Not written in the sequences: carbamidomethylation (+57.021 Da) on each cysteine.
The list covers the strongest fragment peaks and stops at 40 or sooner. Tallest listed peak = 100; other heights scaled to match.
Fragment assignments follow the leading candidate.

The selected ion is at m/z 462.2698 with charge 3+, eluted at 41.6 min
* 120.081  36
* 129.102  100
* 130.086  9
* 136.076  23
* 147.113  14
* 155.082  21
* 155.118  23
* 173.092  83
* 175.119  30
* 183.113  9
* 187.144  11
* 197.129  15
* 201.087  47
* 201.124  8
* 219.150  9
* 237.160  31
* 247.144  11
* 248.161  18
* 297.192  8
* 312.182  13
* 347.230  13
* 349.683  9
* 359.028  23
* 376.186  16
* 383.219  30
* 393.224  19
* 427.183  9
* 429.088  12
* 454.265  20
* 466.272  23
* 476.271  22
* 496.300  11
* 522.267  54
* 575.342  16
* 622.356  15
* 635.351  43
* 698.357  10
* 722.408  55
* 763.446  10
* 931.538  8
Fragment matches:
- 175.12: y_1
- 393.22: y_3
- 522.27: y_4
- 635.35: y_5
- 763.45: y_6
- 931.54: y_8
- 466.27: y_8++
- 454.27: b_4
- 622.36: b_6
- 237.16: b_2-NH3
- 297.19: int(PAK)
- 120.08: immonium F
Likeliest peptide: [+26.0157]-VKAEPAKIEAFR
Match probability: 85%
PTMs: an acetaldehyde adduct on the N-terminus; Theoretical neutral mass: 1383.7874 Da; Cleavages seen: 6 of 11; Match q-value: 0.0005; Species: Homo sapiens; Measured neutral mass: 1383.788 Da

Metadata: Sample organism: Homo sapiens. Sample details: strain: LN308 glioblastoma cell line; material: conditioned medium (secretome); medium: serum-free DMEM; extract: ethanol-precipitated proteins, tryptic digest. Protease: trypsin. The mass spectrometer used was Q Exactive, with HCD as the fragmentation method.